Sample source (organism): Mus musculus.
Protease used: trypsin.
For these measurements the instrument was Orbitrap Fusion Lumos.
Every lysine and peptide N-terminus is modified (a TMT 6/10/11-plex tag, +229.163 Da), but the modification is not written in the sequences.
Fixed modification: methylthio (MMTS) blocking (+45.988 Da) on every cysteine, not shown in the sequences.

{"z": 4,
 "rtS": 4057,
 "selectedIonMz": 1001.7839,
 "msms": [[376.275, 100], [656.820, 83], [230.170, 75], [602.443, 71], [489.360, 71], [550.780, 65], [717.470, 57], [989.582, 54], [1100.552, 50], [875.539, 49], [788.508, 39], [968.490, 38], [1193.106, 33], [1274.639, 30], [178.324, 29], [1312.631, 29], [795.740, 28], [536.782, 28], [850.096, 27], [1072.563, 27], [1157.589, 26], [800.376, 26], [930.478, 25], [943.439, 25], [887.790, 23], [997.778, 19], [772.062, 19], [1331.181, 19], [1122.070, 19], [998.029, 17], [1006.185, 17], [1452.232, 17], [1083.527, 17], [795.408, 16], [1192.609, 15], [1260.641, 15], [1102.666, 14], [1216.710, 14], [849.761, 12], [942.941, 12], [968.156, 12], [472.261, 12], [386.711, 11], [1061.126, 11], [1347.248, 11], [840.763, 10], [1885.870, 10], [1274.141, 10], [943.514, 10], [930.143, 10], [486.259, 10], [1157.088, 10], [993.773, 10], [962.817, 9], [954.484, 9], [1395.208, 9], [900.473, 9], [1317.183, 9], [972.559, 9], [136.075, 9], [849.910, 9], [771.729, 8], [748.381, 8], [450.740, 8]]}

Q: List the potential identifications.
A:
* QREEQAEPDGTEVADKAAYLQNLNSADLLK - very high, 99%

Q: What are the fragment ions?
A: y1 (376.275), y2 (489.360), y3 (602.443), y4 (717.470), y5 (788.508), y6 (875.539), y7 (989.582), y8 (1102.666), y9 (1216.710), b4++ (386.711), b5 (900.473), b5++ (450.740), b6++ (486.259), b7 (1100.552), b7++ (550.780), b9 (1312.631), b9++ (656.820), b12++ (800.376), b13++ (849.910), b15++ (942.941), b17++ (1157.088), b17+++ (771.729), b18++ (1192.609), b18+++ (795.408), b19++ (1274.141), b19+++ (849.761), b21+++ (930.143), b22+++ (968.156), y7-NH3 (972.559), b6-NH3 (954.484), b7-NH3 (1083.527), a7 (1072.563), imm. Y (136.075), tag ion (230.170), b17+++ iso1 (772.062), b18+++ iso1 (795.740), b19+++ iso1 (850.096), b21+++ iso1 (930.478), b15++ iso1 (943.439), b22+++ iso1 (968.490), b17++ iso1 (1157.589), b18++ iso1 (1193.106), b19++ iso1 (1274.639)

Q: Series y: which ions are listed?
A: y1, y2, y3, y4, y5, y6, y7, y8 and y9.

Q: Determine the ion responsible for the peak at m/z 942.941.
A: At m/z 942.941 the ion is b15++, which denotes the first 15 residues (QREEQAEPDGTEVAD), charge 2+.